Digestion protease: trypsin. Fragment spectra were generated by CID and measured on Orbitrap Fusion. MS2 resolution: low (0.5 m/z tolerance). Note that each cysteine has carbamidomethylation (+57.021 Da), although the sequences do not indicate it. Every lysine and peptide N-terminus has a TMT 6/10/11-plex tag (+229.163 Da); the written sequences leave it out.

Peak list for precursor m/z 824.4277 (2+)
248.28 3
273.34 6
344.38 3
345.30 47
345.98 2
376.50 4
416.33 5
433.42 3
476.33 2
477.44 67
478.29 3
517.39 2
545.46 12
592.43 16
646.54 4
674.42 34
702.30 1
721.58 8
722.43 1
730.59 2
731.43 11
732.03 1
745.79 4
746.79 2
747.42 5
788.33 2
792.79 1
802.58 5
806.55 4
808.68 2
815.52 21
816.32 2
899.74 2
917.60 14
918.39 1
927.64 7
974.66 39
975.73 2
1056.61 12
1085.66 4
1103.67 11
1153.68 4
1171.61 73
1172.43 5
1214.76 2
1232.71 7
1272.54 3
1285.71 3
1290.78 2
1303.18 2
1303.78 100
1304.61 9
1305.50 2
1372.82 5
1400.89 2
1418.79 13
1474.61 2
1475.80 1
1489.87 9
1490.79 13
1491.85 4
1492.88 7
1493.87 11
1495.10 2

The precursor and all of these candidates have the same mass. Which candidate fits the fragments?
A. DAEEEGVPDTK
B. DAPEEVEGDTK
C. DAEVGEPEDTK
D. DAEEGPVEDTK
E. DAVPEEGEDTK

(D)
Matched b and y fragment ions: 15 for A, 10 for B, 14 for C, 18 for D and 12 for E.

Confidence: 0.99
Identified fragments: 345.30 = b1+; 376.50 = y1+; 416.33 = b2+; 477.44 = y2+; 478.29 = y2+ iso1; 517.39 = a3+; 545.46 = b3+; 592.43 = y3+; 646.54 = a4+; 674.42 = b4+; 721.58 = y4+; 722.43 = y4+ iso1; 731.43 = b5+; 802.58 = y5-H2O+; 815.52 = parent-H2O++; 917.60 = y6+; 927.64 = b7+; 974.66 = y7+; 975.73 = y7+ iso1; 1056.61 = b8+; 1085.66 = y8-H2O+; 1103.67 = y8+; 1153.68 = b9-H2O+; 1171.61 = b9+; 1172.43 = b9+ iso1; 1214.76 = y9-H2O+; 1232.71 = y9+; 1272.54 = b10+; 1285.71 = y10-H2O+; 1303.78 = y10+; 1304.61 = y10+ iso1